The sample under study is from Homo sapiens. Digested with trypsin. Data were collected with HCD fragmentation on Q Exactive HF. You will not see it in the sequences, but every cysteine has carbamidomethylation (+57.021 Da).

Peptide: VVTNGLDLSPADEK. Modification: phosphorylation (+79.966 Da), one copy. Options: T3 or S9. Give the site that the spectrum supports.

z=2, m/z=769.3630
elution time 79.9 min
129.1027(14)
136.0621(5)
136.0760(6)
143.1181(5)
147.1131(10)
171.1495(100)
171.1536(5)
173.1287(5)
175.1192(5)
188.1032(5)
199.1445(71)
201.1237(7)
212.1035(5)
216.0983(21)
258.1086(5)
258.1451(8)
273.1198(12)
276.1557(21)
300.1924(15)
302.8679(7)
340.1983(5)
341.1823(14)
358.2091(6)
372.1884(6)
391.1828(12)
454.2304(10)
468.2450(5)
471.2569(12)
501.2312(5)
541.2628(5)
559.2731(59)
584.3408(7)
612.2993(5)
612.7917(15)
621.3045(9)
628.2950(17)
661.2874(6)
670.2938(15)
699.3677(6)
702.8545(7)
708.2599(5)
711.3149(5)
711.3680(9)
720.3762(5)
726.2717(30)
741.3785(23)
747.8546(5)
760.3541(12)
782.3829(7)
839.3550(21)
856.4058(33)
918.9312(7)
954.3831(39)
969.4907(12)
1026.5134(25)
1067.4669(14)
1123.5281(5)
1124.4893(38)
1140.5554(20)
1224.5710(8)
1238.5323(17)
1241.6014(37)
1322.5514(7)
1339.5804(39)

Compatible with y6 at 726.2717, y8 at 954.3831 and y10 at 1124.4893: S9. Not compatible: T3. S9 bears the modification, and the peptide is VVTNGLDLS(ph)PADEK.

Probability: 0.99
Ion assignments:
  171.1495 a2
  199.1445 b2
  559.2731 y5
  954.3831 y8
  1339.5804 y12
  1124.4893 y10
  1241.6014 y12-H3PO4
  856.4058 y8-H3PO4
  726.2717 y6
  1026.5134 y10-H3PO4
  741.3785 y7-H3PO4
  216.0983 TN internal
  276.1557 y2
  839.3550 y7
  1140.5554 y11-H3PO4
  628.2950 y6-H3PO4
  1238.5323 y11
  670.2938 y12(2+)
  300.1924 b3
  129.1027 y1-H2O
  1067.4669 y9
  273.1198 TNG internal
  471.2569 b5
  760.3541 parent-H2O(2+)
  391.1828 y3
  969.4907 y9-H3PO4
  147.1131 y1
  454.2304 b5-NH3
  621.3045 y12-H3PO4(2+)
  258.1451 y2-H2O
  1322.5514 y12-NH3
  201.1237 VT internal
  584.3408 b6
  661.2874 y12-H2O(2+)
  699.3677 b7
  372.1884 VTNG internal
  708.2599 y6-H2O
  720.3762 parent-H3PO4(2+)
  188.1032 TN-CO internal
  711.3149 y13-NH3(2+)
  173.1287 VT-CO internal
  541.2628 y5-H2O